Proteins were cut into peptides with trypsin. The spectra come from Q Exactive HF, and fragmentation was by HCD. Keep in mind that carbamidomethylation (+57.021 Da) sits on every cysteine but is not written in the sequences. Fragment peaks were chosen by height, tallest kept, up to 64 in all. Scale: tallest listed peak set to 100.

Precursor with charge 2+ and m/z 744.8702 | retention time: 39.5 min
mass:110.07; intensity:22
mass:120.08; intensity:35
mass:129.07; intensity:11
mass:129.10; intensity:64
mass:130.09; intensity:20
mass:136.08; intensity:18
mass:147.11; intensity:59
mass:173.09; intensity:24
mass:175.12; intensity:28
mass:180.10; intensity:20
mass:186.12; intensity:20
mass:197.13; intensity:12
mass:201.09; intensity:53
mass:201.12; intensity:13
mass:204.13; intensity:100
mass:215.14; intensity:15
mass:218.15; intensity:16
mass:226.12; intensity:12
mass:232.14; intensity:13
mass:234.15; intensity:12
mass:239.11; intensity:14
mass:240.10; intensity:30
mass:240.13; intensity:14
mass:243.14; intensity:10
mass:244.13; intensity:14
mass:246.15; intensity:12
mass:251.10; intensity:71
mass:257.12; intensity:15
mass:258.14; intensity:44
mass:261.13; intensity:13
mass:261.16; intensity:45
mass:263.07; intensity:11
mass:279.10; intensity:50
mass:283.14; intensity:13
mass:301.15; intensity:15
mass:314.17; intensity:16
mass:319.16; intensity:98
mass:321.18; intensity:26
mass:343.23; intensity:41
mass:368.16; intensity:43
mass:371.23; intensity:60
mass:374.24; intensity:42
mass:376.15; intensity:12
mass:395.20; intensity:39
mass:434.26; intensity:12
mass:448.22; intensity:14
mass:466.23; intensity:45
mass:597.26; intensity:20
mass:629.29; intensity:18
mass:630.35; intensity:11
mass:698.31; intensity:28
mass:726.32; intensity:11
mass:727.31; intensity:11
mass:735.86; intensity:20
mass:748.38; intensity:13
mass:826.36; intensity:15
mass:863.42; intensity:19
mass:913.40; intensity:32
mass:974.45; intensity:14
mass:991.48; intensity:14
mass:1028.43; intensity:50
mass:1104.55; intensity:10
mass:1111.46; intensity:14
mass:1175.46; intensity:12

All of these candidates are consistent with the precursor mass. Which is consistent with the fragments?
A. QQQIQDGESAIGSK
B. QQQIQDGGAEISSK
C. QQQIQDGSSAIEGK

(B)
b and y ions with a match: 7 for A, 9 for B and 7 for C.

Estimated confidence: near certain, 99%
Peak identities:
129.10,y1-H2O
130.09,y1-NH3
147.11,y1
234.15,y2
239.11,b2-H2O
240.10,b2-NH3
257.12,b2
321.18,y3
368.16,b3-NH3
434.26,y4
735.86,precursor-H2O^2
748.38,y8
863.42,y9
974.45,y10-NH3
991.48,y10
1104.55,y11
Probable second peptide in the scan: AELM(ox)DSQTSDYGR [z=2] - y1 175.12, b2 201.09, y2 232.14, b3 314.17, y3 395.20, y5 597.26, y6 698.31, y7 826.36, y8 913.40, y9 1028.43, y10 1175.46